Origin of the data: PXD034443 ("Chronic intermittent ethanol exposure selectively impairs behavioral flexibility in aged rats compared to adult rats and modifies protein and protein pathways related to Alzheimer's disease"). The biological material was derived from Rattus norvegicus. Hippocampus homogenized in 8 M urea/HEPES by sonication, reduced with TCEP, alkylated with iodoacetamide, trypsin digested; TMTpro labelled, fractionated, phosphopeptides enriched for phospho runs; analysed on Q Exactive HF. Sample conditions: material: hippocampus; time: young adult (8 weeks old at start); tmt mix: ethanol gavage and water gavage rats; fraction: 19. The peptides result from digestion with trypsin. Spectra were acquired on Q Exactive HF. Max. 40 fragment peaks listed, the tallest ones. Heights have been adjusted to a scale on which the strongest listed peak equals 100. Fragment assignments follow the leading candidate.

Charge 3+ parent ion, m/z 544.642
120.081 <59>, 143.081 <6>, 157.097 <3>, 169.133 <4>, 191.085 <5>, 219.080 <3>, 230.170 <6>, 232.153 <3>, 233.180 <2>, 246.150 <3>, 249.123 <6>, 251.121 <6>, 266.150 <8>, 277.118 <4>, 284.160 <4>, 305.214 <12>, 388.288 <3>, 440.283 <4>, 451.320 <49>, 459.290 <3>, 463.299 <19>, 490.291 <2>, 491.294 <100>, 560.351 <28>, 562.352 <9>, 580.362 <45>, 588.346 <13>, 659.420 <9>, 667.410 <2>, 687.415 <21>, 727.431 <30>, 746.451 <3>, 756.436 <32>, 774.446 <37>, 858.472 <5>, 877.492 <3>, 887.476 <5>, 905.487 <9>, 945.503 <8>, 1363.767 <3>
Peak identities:
y_1 +K[+304.2071] 451.32
y_2 +E 580.36
y_3 +F 727.43
y_4 +M 858.47
y_5 +S 945.50
b_1 +[+304.2071]-W 491.29
b_2 +P 588.35
b_3 +V 687.42
b_4 +S 774.45
b_5 +M 905.49
y_2-18 562.35
b_4-18 756.44
b_5-18 887.48
a_1 463.30
a_2 560.35
a_3 659.42
a_4 746.45
a_5 877.49
int SM-28 191.09
int SM 219.08
int FE-28 249.12
int PVS-18 266.15
int FE 277.12
int PVS 284.16
imm F 120.08
cleaved tag 305.21
Candidates:
1. [+304.2071]-WPVSMFEK[+304.2071]: 0.99
Theoretical neutral mass: 1630.9038 Da | Cleavages seen: 7 of 7 | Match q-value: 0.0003 | Source protein: Glycogen phosphorylase, brain form (Pygb, P53534) | Protein positions: 388-395 | Taxon: Rattus norvegicus | Precursor neutral mass: 1630.904 Da | Stretches of unproven order: none